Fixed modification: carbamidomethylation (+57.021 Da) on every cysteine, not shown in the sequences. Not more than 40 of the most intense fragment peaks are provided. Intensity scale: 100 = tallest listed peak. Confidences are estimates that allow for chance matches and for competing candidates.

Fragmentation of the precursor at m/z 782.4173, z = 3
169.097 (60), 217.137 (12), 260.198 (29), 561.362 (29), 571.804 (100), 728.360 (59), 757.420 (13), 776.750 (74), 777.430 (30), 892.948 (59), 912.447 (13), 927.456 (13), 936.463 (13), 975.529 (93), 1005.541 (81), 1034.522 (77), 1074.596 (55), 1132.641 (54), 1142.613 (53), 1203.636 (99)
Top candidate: TRVDIATFAVEHDLTDSLTIK
ID confidence: almost certain
Molecular formula: C103H169N27O35
Monoisotopic mass: 2344.2274 Da
Error: +1.1 ppm
From protein: Outer membrane ferric siderophore receptor (PP_0861, Q88PI9)
Position in protein: 307-327
Species: Pseudomonas putida
Fragment ions: 571.804 = y10++; 1203.636 = b11; 975.529 = b9; 1005.541 = y9; 1034.522 = b19-H2O++; 776.750 = parent-NH3+++; 728.360 = b13++; 892.948 = b16++; 1074.596 = b10; 1142.613 = y10; 777.430 = y7; 260.198 = y2; 561.362 = y5; 927.456 = b17-H2O++; 757.420 = b7; 936.463 = b17++

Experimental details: The origin of the sample is Pseudomonas putida KT2440. Conditions of this sample: strain: PaW85 (KT2440 isogenic); material: whole cells; genotype: wild type; medium: M9 glucose + casamino acids; time: mid-log phase. The proteins were cleaved with trypsin. The instrument was LTQ Orbitrap XL.